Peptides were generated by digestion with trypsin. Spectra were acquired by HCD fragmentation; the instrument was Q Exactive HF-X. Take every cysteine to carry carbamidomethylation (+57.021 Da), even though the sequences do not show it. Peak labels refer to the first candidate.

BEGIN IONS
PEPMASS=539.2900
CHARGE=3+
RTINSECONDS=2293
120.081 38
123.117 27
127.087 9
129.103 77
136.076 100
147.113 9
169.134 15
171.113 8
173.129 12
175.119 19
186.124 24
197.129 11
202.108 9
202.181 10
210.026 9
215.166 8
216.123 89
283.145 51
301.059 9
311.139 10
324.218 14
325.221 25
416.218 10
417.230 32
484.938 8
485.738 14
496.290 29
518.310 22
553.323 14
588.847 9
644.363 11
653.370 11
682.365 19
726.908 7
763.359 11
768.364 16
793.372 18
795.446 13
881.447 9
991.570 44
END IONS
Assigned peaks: 136.076 -> immonium Y | 283.145 -> a2 | 991.570 -> y8 | 120.081 -> immonium F | 496.290 -> y8^2 | 186.124 -> int GK | 175.119 -> y1 | 682.365 -> y5 | 169.134 -> int PV-28 | 553.323 -> y4 | 795.446 -> y6 | 197.129 -> int PV | 644.363 -> y11-18^2 | 653.370 -> y11^2 | 311.139 -> b2 | 588.847 -> y10^2 | 484.938 -> y12^3 | 726.908 -> y12^2
Possible sequences:
  YFEGKPVIEHIQR [very strong]
Modified residues: none
Monoisotopic mass: 1614.8518 Da
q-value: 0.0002
Precursor neutral mass: 1614.848 Da
Stretches of unproven order: G4-K5, P6-V7, H10-Q12